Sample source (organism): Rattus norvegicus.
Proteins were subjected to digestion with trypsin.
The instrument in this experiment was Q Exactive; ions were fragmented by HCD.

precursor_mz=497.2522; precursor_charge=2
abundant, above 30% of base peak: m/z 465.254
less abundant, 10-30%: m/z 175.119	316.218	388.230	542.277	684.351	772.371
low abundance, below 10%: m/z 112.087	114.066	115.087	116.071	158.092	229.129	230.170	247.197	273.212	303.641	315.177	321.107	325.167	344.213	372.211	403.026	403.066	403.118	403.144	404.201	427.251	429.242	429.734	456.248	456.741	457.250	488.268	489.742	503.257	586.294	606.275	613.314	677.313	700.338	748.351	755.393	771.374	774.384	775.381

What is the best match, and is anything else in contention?
(+229.16)-NM(+15.99)DAAAR (near certain, 99%)

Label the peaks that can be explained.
{"112.087": "immonium R-NH3", "158.092": "y1-NH3", "175.119": "y1", "229.129": "y2-NH3", "230.170": "whole tag", "316.218": "a1", "344.213": "b1", "388.230": "y4", "427.251": "b2-CH4SO", "465.254": "p-CH4SO 2+", "503.257": "y5", "542.277": "b3-CH4SO", "586.294": "y6-CH4SO", "606.275": "b3", "613.314": "b4-CH4SO", "677.313": "b4", "684.351": "b5-CH4SO", "748.351": "b5", "755.393": "b6-CH4SO"}

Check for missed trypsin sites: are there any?
The peptide contains none.